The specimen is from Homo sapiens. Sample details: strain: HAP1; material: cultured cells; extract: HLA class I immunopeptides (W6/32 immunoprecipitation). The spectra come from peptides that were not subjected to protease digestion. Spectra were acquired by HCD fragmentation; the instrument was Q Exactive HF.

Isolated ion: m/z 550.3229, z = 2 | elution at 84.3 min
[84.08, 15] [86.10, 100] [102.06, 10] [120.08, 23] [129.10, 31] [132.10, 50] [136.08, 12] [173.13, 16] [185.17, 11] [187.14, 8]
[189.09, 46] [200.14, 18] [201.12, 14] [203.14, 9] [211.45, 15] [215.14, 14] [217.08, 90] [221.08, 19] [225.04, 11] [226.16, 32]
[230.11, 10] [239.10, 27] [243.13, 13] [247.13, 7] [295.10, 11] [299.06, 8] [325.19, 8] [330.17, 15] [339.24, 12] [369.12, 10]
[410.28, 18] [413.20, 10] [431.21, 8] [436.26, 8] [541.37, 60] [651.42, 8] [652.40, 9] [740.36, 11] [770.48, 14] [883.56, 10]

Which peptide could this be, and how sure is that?
  SELTQPKLAL | 99%

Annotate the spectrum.
84.08 [imm K-NH3] | 86.10 [imm L/I] | 102.06 [imm E] | 132.10 [y1] | 187.14 [int(LT-CO)] | 189.09 [a2] | 203.14 [y2] | 215.14 [int(LT)] | 217.08 [b2] | 226.16 [int(PK)] | 230.11 [int(TQ)] | 243.13 [int(EL)] | 330.17 [b3] | 339.24 [int(PKL)] | 410.28 [int(PKLA)] | 413.20 [b4-H2O] | 431.21 [b4] | 541.37 [y5] | 652.40 [y6-NH3] | 770.48 [y7] | 883.56 [y8]